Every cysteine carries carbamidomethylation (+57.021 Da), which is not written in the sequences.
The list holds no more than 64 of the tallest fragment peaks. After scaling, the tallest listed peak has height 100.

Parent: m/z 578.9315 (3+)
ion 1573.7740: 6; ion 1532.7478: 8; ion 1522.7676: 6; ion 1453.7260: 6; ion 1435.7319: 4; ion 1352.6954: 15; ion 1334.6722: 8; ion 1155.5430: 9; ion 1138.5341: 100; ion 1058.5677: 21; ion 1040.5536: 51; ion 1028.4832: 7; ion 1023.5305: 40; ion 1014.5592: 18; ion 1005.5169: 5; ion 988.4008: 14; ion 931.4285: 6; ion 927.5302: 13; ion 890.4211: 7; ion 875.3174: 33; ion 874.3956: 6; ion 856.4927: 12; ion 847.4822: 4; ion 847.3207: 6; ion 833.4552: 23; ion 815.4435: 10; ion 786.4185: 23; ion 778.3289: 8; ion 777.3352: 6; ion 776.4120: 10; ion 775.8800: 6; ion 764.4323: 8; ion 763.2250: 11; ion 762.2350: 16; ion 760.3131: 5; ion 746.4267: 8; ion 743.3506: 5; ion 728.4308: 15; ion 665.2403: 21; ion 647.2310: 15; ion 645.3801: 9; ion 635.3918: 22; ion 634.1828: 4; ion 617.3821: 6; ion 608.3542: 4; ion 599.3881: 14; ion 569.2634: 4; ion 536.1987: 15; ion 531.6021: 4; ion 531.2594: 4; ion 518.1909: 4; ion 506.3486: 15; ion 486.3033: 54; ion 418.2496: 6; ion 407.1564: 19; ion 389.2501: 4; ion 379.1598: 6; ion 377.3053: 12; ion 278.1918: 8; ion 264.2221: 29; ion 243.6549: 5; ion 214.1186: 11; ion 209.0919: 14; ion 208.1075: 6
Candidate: NS[+79.9663]TGSGHSAQELPTIR
Confidence: 0.50
Runners-up: NSTGS[+79.9663]GHSAQELPTIR (confidence 0.25); NST[+79.9663]GSGHSAQELPTIR (confidence 0.25)
Same sequence; the site is what is uncertain.
Species: Homo sapiens
Measured neutral mass: 1733.773 Da
Fragment assignments (best match):
389.2501,y3
486.3033,y4
243.6549,y4^2
599.3881,y5
728.4308,y6
856.4927,y7
927.5302,y8
1014.5592,y9
1352.6954,y13
1453.7260,y14
1334.6722,y13-H2O
1435.7319,y14-H2O
1522.7676,y15-H3PO4

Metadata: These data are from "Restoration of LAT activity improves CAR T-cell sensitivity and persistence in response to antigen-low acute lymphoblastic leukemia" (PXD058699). Sample origin: Homo sapiens. Protein digestion was performed with trypsin. Measurements were performed with Q Exactive HF-X as the instrument. Multiply charged fragments may be listed at their singly charged m/z, since the data were charge-deconvoluted.